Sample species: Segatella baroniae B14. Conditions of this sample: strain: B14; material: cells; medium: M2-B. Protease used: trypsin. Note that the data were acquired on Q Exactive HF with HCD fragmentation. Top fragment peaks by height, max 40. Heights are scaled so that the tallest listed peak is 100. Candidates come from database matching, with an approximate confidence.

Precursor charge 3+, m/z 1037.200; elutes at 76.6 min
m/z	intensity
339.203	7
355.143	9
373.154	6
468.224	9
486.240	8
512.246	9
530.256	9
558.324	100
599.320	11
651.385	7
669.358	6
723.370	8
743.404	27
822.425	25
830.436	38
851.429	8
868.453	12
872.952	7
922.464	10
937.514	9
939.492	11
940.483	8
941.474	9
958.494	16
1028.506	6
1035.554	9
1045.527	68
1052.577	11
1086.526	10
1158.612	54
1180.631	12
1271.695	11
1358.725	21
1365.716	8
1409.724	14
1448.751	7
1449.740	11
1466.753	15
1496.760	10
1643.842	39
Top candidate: LNTSNPLQALQGQTPGMSIISQSGQPGSGLK [0.99]
Calculated mass: 3108.5874 Da | Share of listed intensity explained: 91% | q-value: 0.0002 | Protein: TonB-dependent receptor, plug (PBR_0181, D8DZX4) | Location: 122-152 | Order taken from the database: L1-N5, P6-Q8, G12-Q13, P15-M17, G24-Q25, P26-K31
Ions assigned: 558.324 -> y6, 1045.527 -> y11, 1158.612 -> y12, 1643.842 -> y17, 830.436 -> y9, 743.404 -> y8, 822.425 -> y17++, 1358.725 -> y14, 958.494 -> y10, 1466.753 -> b14, 868.453 -> b8, 1180.631 -> b11, 1271.695 -> y13, 1052.577 -> b10, 599.320 -> internal PGMSII, 939.492 -> b9, 1449.740 -> b14-NH3, 922.464 -> b9-NH3, 941.474 -> y10-NH3, 512.246 -> b5-H2O, 530.256 -> b5, 1035.554 -> b10-NH3, 486.240 -> internal PGMSI, 851.429 -> b8-NH3, 940.483 -> y10-H2O, 1365.716 -> b13, 723.370 -> b7-NH3, 651.385 -> internal PLQALQ, 339.203 -> internal PLQ, 1448.751 -> b14-H2O, 872.952 -> y18++, 373.154 -> internal PGMS, 669.358 -> y7-NH3, 1028.506 -> y11-NH3